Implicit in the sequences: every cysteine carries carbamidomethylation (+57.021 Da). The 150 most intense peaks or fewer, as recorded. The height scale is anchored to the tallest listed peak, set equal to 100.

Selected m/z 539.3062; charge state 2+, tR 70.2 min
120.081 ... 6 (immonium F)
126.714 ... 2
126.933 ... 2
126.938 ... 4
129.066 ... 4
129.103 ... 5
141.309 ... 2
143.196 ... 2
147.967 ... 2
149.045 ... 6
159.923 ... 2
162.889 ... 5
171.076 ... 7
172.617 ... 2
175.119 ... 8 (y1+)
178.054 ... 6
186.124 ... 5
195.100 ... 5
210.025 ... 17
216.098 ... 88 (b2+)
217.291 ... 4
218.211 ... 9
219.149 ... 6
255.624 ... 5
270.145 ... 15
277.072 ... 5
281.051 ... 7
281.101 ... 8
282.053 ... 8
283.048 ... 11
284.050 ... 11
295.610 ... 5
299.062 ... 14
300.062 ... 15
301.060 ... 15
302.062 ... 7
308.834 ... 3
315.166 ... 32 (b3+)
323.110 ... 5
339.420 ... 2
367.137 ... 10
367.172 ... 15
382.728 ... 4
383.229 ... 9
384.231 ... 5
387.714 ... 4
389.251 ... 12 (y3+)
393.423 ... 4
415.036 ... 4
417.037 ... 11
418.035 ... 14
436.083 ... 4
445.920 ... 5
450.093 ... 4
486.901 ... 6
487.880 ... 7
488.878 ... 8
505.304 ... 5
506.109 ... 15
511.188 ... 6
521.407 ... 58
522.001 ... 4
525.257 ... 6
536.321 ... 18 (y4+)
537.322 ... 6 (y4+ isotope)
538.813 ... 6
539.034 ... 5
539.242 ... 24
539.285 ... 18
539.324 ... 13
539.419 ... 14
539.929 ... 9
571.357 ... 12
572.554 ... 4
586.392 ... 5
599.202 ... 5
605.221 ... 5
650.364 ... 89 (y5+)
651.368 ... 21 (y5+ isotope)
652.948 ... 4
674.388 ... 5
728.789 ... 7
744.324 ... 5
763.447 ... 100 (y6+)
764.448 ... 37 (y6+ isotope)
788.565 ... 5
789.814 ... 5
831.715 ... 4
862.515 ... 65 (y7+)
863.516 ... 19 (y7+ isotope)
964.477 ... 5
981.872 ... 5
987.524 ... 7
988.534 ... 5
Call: TNVLNFTLR (confidence 99%)
Calculated mass: 1076.5978 Da; Precursor mass error: +0.0 ppm; Cleavages seen: 6 of 8; From protein: Methionine--tRNA ligase (metG, Q3ZZB2); Neutral mass: 1076.598 Da

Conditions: The material is from Dehalococcoides mccartyi CBDB1. Experimental condition: strain: CBDB1; material: cells; medium: carbonate-buffered synthetic medium with acetate, hydrogen and 1,2,3-trichlorobenzene. The digestion used trypsin.